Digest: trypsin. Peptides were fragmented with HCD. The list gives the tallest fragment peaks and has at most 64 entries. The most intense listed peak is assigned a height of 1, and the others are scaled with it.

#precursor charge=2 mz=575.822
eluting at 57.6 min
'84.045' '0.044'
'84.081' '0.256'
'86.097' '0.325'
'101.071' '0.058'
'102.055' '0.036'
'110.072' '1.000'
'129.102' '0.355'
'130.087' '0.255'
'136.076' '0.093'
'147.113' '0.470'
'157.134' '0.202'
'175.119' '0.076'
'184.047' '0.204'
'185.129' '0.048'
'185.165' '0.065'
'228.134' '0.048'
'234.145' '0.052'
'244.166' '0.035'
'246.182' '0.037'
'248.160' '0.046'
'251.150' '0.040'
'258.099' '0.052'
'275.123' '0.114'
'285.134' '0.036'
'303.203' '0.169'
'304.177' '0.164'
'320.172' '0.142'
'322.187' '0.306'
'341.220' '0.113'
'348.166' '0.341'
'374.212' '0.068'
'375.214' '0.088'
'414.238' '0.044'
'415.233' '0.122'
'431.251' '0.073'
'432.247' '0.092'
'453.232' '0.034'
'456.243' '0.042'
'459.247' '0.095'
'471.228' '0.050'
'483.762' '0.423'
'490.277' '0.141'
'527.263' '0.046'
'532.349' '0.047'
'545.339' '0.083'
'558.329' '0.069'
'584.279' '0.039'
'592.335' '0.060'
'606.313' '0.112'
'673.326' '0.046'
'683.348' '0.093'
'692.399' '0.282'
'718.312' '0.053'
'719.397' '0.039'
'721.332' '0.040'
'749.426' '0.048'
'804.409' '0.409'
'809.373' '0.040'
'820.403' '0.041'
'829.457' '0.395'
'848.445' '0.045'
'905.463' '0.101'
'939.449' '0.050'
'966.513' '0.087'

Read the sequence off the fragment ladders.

Charge 2+ and m/z 575.822 put the neutral mass of the precursor at 1149.629 Da.

The y ladder begins at 19.018 (water plus a proton) and is read from the C-terminus:
y1 147.113: +128.095 = K
y2 246.182: +99.069 = V
y3 303.203: +57.021 = G
y4 432.247: +129.044 = E
y6 692.399: +260.152 = a gap that could be F + L/I
y7 829.457: +137.058 = H
y8 966.513: +137.056 = H
MH+ - last y ion: 184.12 = a gap that could be A + L/I

b ladder, starting at 1.007 for a proton, read from the N-terminus:
b2 185.129: +184.122 = a gap that could be A + L/I
b3 322.187: +137.058 = H
b4 459.247: +137.060 = H
b5 606.313: +147.066 = F
b6 719.397: +113.084 = L/I
b7 848.445: +129.048 = E
b8 905.463: +57.018 = G
How far from the last b ion to MH+ minus water? 227.16 = a gap that could be K + V

What the steps support is {184.122}HHFLEGVK; they leave the rest open. Any L could be I.

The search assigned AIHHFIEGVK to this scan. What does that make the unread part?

184.122 Da is AI, whose residues add up to 184.121.
Calculated mass 1149.629 Da; observed 1149.629 Da.

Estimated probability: 0.99
Fragment annotation:
immonium E-H2O: 84.045
immonium K-NH3: 84.081
immonium L/I: 86.097
immonium E: 102.055
immonium H: 110.072
y1-H2O: 129.102
y1-NH3: 130.087
y1: 147.113
a2: 157.134
b2: 185.129
y2: 246.182
int(IH): 251.150
int(HH): 275.123
int(HF): 285.134
y3: 303.203
b3-H2O: 304.177
b3: 322.187
y4-H2O: 414.238
y7²⁺: 415.233
a4: 431.251
y4: 432.247
b8²⁺: 453.232
b4: 459.247
y8²⁺: 483.762
int(HFIE): 527.263
b5: 606.313
y6: 692.399
b6: 719.397
y7: 829.457
b7: 848.445
b8: 905.463
y8: 966.513